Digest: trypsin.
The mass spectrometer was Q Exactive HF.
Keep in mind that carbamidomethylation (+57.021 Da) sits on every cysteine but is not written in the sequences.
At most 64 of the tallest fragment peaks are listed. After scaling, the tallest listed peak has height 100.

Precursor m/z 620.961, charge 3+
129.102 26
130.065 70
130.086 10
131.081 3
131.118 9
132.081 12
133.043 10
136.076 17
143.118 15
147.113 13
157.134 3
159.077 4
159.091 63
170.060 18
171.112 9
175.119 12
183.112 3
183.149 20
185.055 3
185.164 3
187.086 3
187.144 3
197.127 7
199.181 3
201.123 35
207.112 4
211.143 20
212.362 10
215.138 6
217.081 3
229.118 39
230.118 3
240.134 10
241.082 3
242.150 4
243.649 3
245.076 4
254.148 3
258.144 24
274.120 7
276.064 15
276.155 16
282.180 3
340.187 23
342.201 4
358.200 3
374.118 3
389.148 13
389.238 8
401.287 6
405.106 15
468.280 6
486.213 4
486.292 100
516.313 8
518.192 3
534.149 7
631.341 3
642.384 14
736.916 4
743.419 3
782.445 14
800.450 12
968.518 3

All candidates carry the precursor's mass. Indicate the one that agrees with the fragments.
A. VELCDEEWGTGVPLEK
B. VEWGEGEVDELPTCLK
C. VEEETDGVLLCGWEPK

It is A, VELCDEEWGTGVPLEK.

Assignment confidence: secure
Fragment matches:
mz,ion
129.102,y1-H2O+
130.086,y1-NH3+
131.081,int GT-CO
133.043,immonium C(cam)
147.113,y1+
159.077,int GT
159.091,immonium W
183.149,int PL-CO
197.127,int VP
201.123,a2+
211.143,int PL
217.081,int DE-CO
229.118,b2+
243.649,y4++
245.076,int DE
254.148,int GVP
258.144,y2-H2O+
274.120,int LC
276.064,int CD
276.155,y2+
340.187,int PLE
342.201,b3+
374.118,int DEE
389.148,int LCD
389.238,y3+
405.106,int CDE
468.280,y4-H2O+
486.292,y4+
518.192,int ELCD
534.149,int CDEE
642.384,y6+
743.419,y7+
782.445,y8-H2O+
800.450,y8+
968.518,y9-H2O+